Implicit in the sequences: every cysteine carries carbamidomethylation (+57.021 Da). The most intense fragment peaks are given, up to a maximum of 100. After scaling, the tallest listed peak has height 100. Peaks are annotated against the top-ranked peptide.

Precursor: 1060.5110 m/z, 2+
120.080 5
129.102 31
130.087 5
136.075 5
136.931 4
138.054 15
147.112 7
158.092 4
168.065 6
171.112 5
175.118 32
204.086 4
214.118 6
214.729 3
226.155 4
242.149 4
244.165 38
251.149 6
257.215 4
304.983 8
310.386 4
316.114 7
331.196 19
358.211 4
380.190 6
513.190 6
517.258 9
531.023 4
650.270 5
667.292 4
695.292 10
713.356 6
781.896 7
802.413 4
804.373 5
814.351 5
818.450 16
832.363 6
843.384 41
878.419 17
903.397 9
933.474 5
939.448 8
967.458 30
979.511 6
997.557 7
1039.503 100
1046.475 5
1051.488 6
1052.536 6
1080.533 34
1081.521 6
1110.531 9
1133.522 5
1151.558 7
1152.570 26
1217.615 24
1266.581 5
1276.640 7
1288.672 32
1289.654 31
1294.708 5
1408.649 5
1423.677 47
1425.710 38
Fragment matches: 175.118 = y1 +R; 818.450 = y7; 933.474 = y8 +D; 1217.615 = y11 +GQV; 1288.672 = y12 +A; 1425.710 = y13 +H; 713.356 = y13 2+; 781.896 = y14 2+ +H; 316.114 = b3 +AED; 695.292 = b6 +IEH; 832.363 = b7 +H; 903.397 = b8 +A; 158.092 = y1-NH3; 814.351 = b7-H2O; 1051.488 = parent-H2O 2+; 380.190 = IEH internal
Top candidate: AEDIEHHAGQVDCALSLVR
Est. probability: 0.90
Modifications: only the fixed ones
Chemical formula: C88H142N28O31S
Mass error: -2.0 ppm
Matched intensity: 25%
From protein: Neuroblastoma amplified sequence (Nbas, E9Q411)
Taxon: Mus musculus
Precursor neutral mass: 2119.007 Da

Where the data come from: The sample was sourced from Mus musculus. Sample details: material: male germ cells; time: round spermatids; fraction: fraction 1. Digestion was done with trypsin. Setup: Q Exactive HF, HCD.